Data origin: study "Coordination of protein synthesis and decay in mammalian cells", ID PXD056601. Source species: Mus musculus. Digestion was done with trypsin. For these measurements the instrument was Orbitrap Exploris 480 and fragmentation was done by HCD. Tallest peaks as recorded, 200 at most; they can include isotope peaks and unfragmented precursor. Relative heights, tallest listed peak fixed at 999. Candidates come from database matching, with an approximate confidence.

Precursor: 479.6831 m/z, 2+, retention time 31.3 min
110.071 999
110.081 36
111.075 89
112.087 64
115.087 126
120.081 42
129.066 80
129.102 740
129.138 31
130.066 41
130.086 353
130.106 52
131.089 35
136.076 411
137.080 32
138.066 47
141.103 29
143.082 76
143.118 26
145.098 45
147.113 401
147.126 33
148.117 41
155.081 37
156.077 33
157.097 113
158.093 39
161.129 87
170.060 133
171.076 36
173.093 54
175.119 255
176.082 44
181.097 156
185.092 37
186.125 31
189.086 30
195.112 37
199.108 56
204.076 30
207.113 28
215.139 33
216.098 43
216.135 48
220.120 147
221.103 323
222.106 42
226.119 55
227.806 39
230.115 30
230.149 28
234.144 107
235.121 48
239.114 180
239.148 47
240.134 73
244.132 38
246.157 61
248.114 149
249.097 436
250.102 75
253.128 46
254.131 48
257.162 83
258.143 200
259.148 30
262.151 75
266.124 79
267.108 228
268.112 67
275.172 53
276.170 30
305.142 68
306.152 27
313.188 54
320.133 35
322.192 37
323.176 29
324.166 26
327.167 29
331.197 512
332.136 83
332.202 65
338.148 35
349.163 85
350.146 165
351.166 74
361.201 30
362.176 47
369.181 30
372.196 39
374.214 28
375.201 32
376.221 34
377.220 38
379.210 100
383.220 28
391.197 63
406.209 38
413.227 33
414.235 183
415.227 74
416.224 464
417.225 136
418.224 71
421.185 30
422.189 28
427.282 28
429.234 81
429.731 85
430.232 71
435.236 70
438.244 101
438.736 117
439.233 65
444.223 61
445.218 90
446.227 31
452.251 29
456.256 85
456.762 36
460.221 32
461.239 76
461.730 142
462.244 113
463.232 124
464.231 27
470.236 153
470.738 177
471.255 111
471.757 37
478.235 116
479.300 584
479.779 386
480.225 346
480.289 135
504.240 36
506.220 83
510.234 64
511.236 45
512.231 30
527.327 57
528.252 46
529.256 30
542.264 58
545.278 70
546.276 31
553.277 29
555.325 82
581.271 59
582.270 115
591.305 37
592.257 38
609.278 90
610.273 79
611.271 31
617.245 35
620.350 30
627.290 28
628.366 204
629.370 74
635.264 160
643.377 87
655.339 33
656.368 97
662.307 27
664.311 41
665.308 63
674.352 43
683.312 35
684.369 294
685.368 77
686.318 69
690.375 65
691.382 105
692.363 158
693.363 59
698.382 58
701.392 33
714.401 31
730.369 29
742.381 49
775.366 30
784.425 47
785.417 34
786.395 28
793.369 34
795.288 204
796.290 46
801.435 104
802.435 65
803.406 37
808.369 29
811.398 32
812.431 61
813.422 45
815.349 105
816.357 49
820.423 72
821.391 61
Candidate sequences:
#1 YC(cam)EDESR (probable, 90%)
Mods: carbamidomethylation on C2 | Chemical formula: C37H55N11O17S | Calculated mass: 957.3498 Da | Mass error: +1.9 ppm | Explained intensity: 8% | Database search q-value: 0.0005 | From protein: Symplekin (Sympk, Q80X82) | Location: 685-691 | Taxon: Mus musculus
Fragment assignments: 175.119 [y1]; 262.151 [y2]; 391.197 [y3]; 506.220 [y4]; 635.264 [y5]; 795.288 [y6]; 158.093 [y1-NH3]; 112.087 [immonium R-NH3]; 136.076 [immonium Y]; 137.080 [immonium Y isotope]; 796.290 [y6 isotope]
Apparently also in the isolation window: QHTIM(ox)PSK (2+, m/z 479.25): 147.113 [y1]; 234.144 [y2]; 266.124 [b2]; 331.197 [y3]; 478.235 [y4]; 627.290 [b5]; 692.363 [y6]